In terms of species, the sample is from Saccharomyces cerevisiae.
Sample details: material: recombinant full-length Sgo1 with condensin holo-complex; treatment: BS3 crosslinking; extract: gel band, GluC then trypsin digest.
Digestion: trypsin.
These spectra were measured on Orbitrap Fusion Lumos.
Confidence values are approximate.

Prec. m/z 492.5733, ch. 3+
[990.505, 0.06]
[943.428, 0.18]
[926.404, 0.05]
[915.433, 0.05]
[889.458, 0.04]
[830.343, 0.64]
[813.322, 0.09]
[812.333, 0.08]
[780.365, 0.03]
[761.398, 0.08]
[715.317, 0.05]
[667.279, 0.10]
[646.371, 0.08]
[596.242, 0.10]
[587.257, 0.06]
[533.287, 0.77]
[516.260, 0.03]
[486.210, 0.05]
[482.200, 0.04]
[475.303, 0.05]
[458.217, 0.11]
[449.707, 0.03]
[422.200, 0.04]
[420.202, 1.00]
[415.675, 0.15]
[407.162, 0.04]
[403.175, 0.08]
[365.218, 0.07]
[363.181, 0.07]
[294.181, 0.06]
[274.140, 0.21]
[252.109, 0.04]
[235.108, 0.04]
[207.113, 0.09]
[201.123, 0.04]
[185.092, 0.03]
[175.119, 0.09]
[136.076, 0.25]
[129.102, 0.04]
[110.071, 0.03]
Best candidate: YANHTQDIIGGMR
Probability correct: 99%
Molecular formula: C62H98N20O20S
Mass error: -0.4 ppm
Protein match: DNA-directed RNA polymerase III subunit RPC2 (RET1, P22276)
Position in protein: 798-810
Organism: Saccharomyces cerevisiae
Order not fixed by the main ion series: Y1-A2, N3-H4, G11-M12
Peak assignments:
[990.505, 0.06] [y(9)]
[943.428, 0.18] [b(8)]
[926.404, 0.05] [b(8)-NH3]
[915.433, 0.05] [a(8)]
[889.458, 0.04] [y(8)]
[830.343, 0.64] [b(7)]
[813.322, 0.09] [b(7)-NH3]
[812.333, 0.08] [b(7)-H2O]
[780.365, 0.03] [?]
[761.398, 0.08] [y(7)]
[715.317, 0.05] [b(6)]
[667.279, 0.10] [?]
[646.371, 0.08] [y(6)]
[596.242, 0.10] [?]
[587.257, 0.06] [b(5)]
[533.287, 0.77] [y(5)]
[516.260, 0.03] [y(5)-NH3]
[486.210, 0.05] [b(4)]
[482.200, 0.04] [int HTQD]
[475.303, 0.05] [?]
[458.217, 0.11] [a(4)]
[449.707, 0.03] [?]
[422.200, 0.04] [?]
[420.202, 1.00] [y(4)]
[415.675, 0.15] [b(7)^2]
[407.162, 0.04] [b(7)-NH3^2]
[403.175, 0.08] [y(4)-NH3]
[365.218, 0.07] [?]
[363.181, 0.07] [y(3)]
[294.181, 0.06] [?]
[274.140, 0.21] [?]
[252.109, 0.04] [int NH]
[235.108, 0.04] [b(2)]
[207.113, 0.09] [a(2)]
[201.123, 0.04] [?]
[185.092, 0.03] [?]
[175.119, 0.09] [y(1)]
[136.076, 0.25] [Y immonium]
[129.102, 0.04] [?]
[110.071, 0.03] [H immonium]